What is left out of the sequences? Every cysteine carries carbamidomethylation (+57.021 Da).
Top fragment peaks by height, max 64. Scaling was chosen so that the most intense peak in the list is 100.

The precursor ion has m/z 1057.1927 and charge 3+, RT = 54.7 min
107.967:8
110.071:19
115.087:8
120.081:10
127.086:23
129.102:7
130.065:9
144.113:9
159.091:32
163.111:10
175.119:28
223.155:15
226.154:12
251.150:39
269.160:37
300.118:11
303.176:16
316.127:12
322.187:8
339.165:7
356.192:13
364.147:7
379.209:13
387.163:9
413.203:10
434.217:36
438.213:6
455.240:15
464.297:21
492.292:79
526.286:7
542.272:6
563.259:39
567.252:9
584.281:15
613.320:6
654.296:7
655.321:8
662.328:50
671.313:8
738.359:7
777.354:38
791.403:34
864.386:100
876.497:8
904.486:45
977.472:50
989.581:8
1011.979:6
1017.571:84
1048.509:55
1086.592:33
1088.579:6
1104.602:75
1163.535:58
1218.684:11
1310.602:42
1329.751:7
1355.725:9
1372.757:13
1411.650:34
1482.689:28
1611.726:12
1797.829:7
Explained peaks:
175.119 → y1
303.176 → y2
434.217 → y3
563.259 → y4
662.328 → y5
777.354 → y6
864.386 → y7
977.472 → y8
1048.509 → y9
1163.535 → y10
1310.602 → y11
1411.650 → y12
1482.689 → y13
1611.726 → y14
251.150 → b2
322.187 → b3
379.209 → b4
492.292 → b5
791.403 → b8
904.486 → b9
1017.571 → b10
1104.602 → b11
1372.757 → b13
1086.592 → b11-H2O
1355.725 → b13-NH3
223.155 → a2
464.297 → a5
876.497 → a9
989.581 → a10
269.160 → internal-PK(carb)
300.118 → internal-PSD
316.127 → internal-WE
356.192 → internal-SPK(carb)
364.147 → internal-TFD
387.163 → internal-WEA
413.203 → internal-LPSD
455.240 → internal-PK(carb)W
526.286 → internal-PSDLI
542.272 → internal-SPK(carb)W
584.281 → internal-PK(carb)WE
613.320 → internal-PSDLIS
655.321 → internal-PK(carb)WEA
110.071 → imm(H)
120.081 → imm(F)
159.091 → imm(W)
Peptide candidates: {"HLAGLPSDLISPK(carb)WEATFDALSDVEMQR": "fairly confident, 90%"}
Mods: carbamylation on K13 | Calculated mass: 3168.5550 Da | Precursor error: +0.4 ppm | Backbone bonds with an ion: 23 of 27 | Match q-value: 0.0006 | Protein match: Exopolysaccharide phosphotransferase SCO2592 (SCO2592, Q9L1I4) | Residues: 81-108 | Taxon: Streptomyces coelicolor | Neutral mass: 3168.556 Da

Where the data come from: The origin of the sample is Streptomyces coelicolor. Mycelium from TSB with 50 mM glucose was lysed in urea buffer with deacetylase inhibitors, TCA-precipitated and trypsin-digested. Acetyl- or succinyl-lysine peptides were enriched with antibody beads and run by nanoLC-MS/MS, data-dependent top 20, on a Q Exactive Orbitrap. Enzyme used for proteolysis: trypsin. Instrument: Q Exactive HF-X (fragmentation by HCD).